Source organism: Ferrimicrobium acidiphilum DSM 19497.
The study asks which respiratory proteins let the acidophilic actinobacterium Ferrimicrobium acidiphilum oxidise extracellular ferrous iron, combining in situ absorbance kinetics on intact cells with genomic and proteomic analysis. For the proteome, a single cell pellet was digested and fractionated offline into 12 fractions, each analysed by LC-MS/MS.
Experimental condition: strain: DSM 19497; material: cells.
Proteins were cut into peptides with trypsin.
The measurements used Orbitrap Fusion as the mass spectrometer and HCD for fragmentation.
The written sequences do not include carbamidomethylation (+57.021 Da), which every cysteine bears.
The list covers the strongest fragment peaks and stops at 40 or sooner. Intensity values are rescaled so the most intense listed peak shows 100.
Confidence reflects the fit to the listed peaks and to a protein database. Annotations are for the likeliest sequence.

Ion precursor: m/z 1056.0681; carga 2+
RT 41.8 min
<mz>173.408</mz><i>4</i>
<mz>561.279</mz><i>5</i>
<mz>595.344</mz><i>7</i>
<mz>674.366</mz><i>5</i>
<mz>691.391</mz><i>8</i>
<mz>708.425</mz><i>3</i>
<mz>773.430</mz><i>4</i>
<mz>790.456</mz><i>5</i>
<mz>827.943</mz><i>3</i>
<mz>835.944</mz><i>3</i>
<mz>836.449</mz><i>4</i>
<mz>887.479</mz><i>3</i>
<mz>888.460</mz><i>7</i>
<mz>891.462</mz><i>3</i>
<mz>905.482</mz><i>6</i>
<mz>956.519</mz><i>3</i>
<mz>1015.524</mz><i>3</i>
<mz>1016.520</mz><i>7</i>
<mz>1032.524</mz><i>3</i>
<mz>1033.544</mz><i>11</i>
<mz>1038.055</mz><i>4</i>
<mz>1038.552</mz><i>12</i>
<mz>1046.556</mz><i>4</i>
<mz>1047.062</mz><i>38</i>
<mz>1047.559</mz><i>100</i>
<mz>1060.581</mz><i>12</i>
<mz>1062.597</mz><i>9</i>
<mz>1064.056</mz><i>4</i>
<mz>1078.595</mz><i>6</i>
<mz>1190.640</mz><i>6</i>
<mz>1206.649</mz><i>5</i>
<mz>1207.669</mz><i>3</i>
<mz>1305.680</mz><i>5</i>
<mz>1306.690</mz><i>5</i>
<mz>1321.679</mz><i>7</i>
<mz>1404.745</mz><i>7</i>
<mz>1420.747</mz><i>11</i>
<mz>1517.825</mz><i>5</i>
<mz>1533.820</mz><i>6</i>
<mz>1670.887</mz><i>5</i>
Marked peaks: y5+ (595.344), y6+ +I (708.425), y9+ +PAW[Oxidation] (1078.595), y10+ +Q (1206.649), y11+ +D (1321.679), y12+ +V (1420.747), y13+ +L (1533.820), y14+ +H (1670.887), y14++ (835.944), y16++ +LQ (956.519), b6+ (691.391), b7+ +V (790.456), b8+ +D (905.482), b9+ +Q (1033.544), y9-H2O+ (1060.581), y15-NH3++ (891.462), b5-NH3+ (561.279), b6-NH3+ (674.366), b7-NH3+ (773.430), b8-H2O+ (887.479), b8-NH3+ (888.460), b9-H2O+ (1015.524), b9-NH3+ (1016.520), prec-H2O++ (1047.062), prec-NH3++ (1047.559), y14++ isotope (836.449)
Suggested sequence: QALQHLVDQPAW[Oxidation]ITSFLK
Estimated confidence: 60%
Also possible: QALQHLVDQP[Oxidation]AWITSFLK (prob. 10%)
Positional isomers that this scan does not fully resolve.
Precursor neutral mass: 2110.122 Da